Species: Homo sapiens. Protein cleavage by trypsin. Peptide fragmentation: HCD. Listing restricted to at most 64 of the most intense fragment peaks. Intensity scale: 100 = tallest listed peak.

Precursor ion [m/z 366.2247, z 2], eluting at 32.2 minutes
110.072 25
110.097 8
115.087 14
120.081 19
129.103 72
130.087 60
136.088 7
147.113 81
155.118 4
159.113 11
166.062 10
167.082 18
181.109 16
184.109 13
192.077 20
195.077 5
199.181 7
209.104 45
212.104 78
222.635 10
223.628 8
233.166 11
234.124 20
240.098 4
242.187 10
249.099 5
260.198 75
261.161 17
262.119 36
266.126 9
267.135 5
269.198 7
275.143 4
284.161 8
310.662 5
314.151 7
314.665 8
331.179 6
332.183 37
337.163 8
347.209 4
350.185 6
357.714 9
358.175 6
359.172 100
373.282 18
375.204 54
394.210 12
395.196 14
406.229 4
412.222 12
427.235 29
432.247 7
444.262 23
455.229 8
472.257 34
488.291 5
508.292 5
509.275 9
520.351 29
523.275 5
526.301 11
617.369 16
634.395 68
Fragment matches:
* 120.081 = imm(F)
* 129.103 = y1-H2O
* 130.087 = y1-NH3
* 147.113 = y1
* 184.109 = a2
* 195.077 = b2-NH3
* 212.104 = b2
* 233.166 = internal FI-CO
* 234.124 = internal NF-CO
* 242.187 = y2-H2O
* 260.198 = y2
* 261.161 = internal FI
* 262.119 = internal NF
* 331.179 = a3
* 357.714 = parent-NH3++
* 359.172 = b3
* 373.282 = y3
* 375.204 = internal NFI
* 444.262 = a4
* 455.229 = b4-NH3
* 472.257 = b4
* 488.291 = internal NFII
* 520.351 = y4
* 617.369 = y5-NH3
* 634.395 = y5
Leading candidate: PNFIIK (low, 50%); else PNFILK (very low, 20%); else PNFLLK (very low, 20%)